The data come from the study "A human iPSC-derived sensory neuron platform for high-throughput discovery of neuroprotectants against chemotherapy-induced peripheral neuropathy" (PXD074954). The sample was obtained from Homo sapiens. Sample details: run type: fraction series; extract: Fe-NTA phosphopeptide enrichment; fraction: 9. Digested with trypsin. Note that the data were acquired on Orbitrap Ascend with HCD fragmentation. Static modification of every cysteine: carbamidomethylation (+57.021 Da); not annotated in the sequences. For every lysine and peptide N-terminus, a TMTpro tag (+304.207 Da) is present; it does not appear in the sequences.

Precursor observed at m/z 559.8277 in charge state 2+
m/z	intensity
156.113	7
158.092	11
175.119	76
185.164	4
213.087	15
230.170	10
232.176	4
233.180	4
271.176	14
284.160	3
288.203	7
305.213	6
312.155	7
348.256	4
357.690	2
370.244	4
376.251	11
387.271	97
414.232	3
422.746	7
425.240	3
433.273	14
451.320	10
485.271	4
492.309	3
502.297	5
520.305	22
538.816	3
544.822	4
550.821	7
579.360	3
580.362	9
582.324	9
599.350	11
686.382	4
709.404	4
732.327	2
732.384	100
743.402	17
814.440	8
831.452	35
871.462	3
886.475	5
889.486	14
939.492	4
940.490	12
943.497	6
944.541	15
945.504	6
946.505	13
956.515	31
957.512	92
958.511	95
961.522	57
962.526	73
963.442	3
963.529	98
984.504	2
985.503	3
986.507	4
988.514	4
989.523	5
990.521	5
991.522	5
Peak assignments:
175.119: y1
288.203: y2
387.271: y3
502.297: y4
599.350: y5
686.382: y6
743.402: y7
376.251: b1
433.273: b2
520.305: b3
732.384: b5
831.452: b6
944.541: b7
158.092: y1-NH3
271.176: y2-NH3
370.244: y3-NH3
485.271: y4-NH3
582.324: y5-NH3
348.256: a1
492.309: a3
550.821: precursor-H2O 2+
213.087: int PD
312.155: int PDV
425.240: int PDVL
305.213: intact tag
Best match: AGSPDVLR
Conf.: 0.99
Next best: none close
Formula: C42[13C]7H84N12[15N]2O15 | Source protein: Zinc finger protein 740 (ZNF740, Q8NDX6) | Precursor neutral mass: 1117.641 Da